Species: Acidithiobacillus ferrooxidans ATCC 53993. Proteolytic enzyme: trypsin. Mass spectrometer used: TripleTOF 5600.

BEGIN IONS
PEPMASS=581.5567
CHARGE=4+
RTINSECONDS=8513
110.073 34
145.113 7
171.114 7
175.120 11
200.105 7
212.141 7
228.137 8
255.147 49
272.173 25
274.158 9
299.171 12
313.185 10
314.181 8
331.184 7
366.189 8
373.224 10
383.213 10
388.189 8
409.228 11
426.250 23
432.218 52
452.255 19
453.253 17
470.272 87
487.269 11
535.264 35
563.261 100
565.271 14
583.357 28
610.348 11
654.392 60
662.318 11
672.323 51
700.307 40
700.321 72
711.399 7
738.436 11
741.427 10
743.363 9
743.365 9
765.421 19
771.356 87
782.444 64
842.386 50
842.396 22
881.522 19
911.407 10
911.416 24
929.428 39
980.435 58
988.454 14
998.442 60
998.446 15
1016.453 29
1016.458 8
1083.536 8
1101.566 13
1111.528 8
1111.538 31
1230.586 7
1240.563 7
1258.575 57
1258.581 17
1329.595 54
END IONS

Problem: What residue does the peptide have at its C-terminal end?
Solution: R = arginine.

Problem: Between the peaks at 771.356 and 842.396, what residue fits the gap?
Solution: Observed difference: 71.040. Matching residue: alanine (A). Residue mass: 71.037.

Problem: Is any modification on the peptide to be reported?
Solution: Yes, list an iTRAQ 4-plex tag on the N-terminus.

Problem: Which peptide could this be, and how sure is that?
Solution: [iTRAQ4plex]-ETGMHAASSLEALVQALPTPR
P(correct): 0.99

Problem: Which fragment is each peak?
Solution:
110.07 H immonium
175.12 y1
255.15 y2-NH3
272.17 y2
299.17 internal-VQA
313.19 internal-QAL
373.22 y3
383.21 y7-NH3^2
432.22 b3
452.26 y4-H2O
453.25 y4-NH3
470.27 y4
535.26 a4
563.26 b4
565.27 b10^2
583.36 y5
654.39 y6
672.32 a5
700.32 b5
741.43 y14^2
743.36 a6
765.42 y7-NH3
771.36 b6
782.44 y7
842.40 b7
881.52 y8
911.42 b8-H2O
929.43 b8
998.45 b9-H2O
1016.46 b9
1111.53 b10-H2O
1230.59 a11
1240.56 b11-H2O
1258.58 b11

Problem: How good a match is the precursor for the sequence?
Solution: The m/z calculates to 581.5604, so the error is -6.3 ppm.